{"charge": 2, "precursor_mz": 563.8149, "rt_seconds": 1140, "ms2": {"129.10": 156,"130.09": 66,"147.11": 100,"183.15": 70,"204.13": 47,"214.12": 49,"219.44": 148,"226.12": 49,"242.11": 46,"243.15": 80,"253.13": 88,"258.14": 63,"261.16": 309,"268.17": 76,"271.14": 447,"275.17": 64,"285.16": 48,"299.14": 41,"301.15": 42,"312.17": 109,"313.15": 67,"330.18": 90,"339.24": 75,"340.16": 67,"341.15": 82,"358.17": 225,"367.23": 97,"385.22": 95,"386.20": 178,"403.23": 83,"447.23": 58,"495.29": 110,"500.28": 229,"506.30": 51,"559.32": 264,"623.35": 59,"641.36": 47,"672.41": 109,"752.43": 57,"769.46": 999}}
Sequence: DK[GG]PLGVQQK
Match confidence: 0.99
PTMs: a diglycine remnant of ubiquitin on K2; Calculated mass: 1125.6142 Da; Precursor mass error: +0.9 ppm; Bond coverage: 7 of 8; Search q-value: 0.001; Protein: DNA polymerase iota (POLI, Q9UNA4); Location: 77-85; Neutral mass: 1125.615 Da
Fragment matches: 129.10 y1-H2O, 130.09 y1-NH3, 147.11 y1, 258.14 y2-NH3, 268.17 internal PLG, 275.17 y2, 285.16 internal GVQ, 330.18 a2, 340.16 b2-H2O, 341.15 b2-NH3, 358.17 b2, 367.23 internal PLGV, 385.22 y3-H2O, 386.20 y3-NH3, 403.23 y3, 495.29 internal PLGVQ, 506.30 y8++, 559.32 y5, 623.35 internal PLGVQQ, 672.41 y6, 752.43 y7-NH3, 769.46 y7

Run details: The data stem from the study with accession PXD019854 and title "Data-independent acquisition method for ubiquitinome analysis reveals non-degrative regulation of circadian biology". Source organism: Homo sapiens. Sample conditions: strain: U2OS; material: cells; treatment: MG132 (proteasome inhibitor); dose: 10 µM; time: 4 h; medium: DMEM with 10% fetal bovine serum; extract: diGly (K-ε-GG) antibody enrichment; fraction: pool P1. The enzyme used for digestion was trypsin. Fragmentation was carried out by HCD, with Q Exactive as the instrument.